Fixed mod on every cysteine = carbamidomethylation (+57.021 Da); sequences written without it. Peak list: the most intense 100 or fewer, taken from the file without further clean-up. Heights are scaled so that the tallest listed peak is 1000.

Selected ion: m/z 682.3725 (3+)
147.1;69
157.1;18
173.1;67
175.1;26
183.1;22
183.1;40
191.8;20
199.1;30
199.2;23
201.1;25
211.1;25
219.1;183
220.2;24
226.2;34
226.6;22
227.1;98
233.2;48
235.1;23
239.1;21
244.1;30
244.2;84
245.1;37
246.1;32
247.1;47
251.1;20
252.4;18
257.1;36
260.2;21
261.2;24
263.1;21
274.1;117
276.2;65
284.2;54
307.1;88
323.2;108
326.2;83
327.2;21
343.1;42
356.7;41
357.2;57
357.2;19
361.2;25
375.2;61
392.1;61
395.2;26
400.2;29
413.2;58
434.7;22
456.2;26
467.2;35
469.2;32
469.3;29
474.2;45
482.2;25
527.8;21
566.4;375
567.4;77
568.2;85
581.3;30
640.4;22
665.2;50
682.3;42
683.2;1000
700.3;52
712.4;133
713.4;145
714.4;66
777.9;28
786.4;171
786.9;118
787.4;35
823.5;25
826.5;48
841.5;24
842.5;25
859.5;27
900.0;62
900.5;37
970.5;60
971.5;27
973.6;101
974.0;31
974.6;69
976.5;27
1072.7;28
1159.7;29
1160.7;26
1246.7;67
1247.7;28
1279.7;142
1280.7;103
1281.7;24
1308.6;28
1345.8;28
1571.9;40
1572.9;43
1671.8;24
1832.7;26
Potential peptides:
1) PQM(ox)TFGRLQGISPKIMPK (confidence 0.98)
Mods: oxidation on M3 | Molecular formula: C91H153N25O24S2 | Monoisotopic mass: 2044.0962 Da | Precursor error: -0.2 ppm | Bond coverage: 9 of 17 | Protein match: Protein SSX2 (SSX2, Q16385) | Organism: Homo sapiens | Stretches of unproven order: P1-Q2, M3-T4, G6-Q9, I11-S12, P13-I15
Peak labels:
147.1  y1
226.2  b2
227.1  y2-17
244.2  y2
375.2  y3
456.2  b4-18
474.2  b4
566.4  b10^2
712.4  y13^2
713.4  y6
714.4  y6 M+1
786.4  y14^2
970.5  y9
971.5  y9 M+1
1571.9  y14
1572.9  y14 M+1

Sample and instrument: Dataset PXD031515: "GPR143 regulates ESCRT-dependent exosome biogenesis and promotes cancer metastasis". Taxon: Homo sapiens. Analysis was carried out on Q Exactive. Fragment m/z values are accurate only to about 0.5.